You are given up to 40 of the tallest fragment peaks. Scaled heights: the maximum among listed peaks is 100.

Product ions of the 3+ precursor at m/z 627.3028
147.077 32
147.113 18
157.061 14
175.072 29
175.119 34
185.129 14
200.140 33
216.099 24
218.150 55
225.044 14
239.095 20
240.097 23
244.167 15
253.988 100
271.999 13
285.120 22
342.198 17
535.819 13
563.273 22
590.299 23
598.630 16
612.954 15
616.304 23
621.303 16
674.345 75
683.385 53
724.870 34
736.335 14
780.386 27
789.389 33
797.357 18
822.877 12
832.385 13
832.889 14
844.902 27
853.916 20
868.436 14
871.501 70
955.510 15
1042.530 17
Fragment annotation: [(147.077, "a2+"), (147.113, "y1+"), (157.061, "b2-H2O+"), (175.072, "b2+"), (200.140, "y2-H2O+"), (216.099, "internal-SQ"), (218.150, "y2+"), (285.120, "b3-H2O+"), (342.198, "y6++"), (590.299, "y11++"), (621.303, "parent-H2O+++"), (674.345, "y13++"), (683.385, "y6+"), (724.870, "y14++"), (780.386, "y15-H2O++"), (789.389, "y15++"), (822.877, "b16-H2O++"), (844.902, "y16-NH3++"), (1042.530, "y10+")]
Sequence: SSQETPAHSSGQPPRDAK [0.99]
Mods: none
Formula: C76H122N26O30
Mass error: +2.4 ppm
Bonds covered: 9 of 17
Protein match: SWI/SNF-related matrix-associated actin-dependent regulator of chromatin subfamily A-like protein 1 (SMARCAL1, Q9NZC9)
Position in protein: 172-189
Observed mass: 1878.887 Da
Residues whose order the peaks leave open: P6-A7, S9-Q12, P13-D16

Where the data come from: The study covers Homo sapiens and Mus musculus. Enzymatic digestion was performed using trypsin. Instrument = Q Exactive.